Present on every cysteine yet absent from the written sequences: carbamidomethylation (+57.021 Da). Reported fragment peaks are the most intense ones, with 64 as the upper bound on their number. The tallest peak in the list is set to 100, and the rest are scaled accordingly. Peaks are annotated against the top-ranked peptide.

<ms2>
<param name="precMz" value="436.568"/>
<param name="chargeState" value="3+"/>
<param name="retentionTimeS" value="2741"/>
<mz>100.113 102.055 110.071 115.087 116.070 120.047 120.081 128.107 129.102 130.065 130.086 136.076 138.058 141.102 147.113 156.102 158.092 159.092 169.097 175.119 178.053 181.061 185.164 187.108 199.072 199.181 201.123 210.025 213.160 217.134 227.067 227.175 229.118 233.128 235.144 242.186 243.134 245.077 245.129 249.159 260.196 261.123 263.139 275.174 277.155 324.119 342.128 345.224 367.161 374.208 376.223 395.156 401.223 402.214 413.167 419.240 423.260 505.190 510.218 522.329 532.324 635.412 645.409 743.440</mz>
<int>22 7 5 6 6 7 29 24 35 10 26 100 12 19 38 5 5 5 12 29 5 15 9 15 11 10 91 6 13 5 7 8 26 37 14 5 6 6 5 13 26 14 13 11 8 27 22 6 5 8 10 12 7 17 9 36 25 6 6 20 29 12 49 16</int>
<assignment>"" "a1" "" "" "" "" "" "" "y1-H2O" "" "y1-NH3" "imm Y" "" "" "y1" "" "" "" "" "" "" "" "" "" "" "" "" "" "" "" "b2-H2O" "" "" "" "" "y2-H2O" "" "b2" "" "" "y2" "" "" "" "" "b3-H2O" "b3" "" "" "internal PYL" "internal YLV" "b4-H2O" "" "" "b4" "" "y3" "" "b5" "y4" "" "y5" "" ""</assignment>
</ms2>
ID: EDPAPYLVYLK (high, 99%)
PTMs: none; Formula: C63H94N12O18; Monoisotopic mass: 1306.6809 Da; Matched intensity: 37%; Protein: Probable inactive serine protease 37 (PRSS37, A4D1T9); Location: 24-34; Protein's organism: Homo sapiens

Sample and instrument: Species: Homo sapiens. Experimental condition: material: ejaculated spermatozoa. Peptides were generated by digestion with trypsin. Fragmentation: HCD.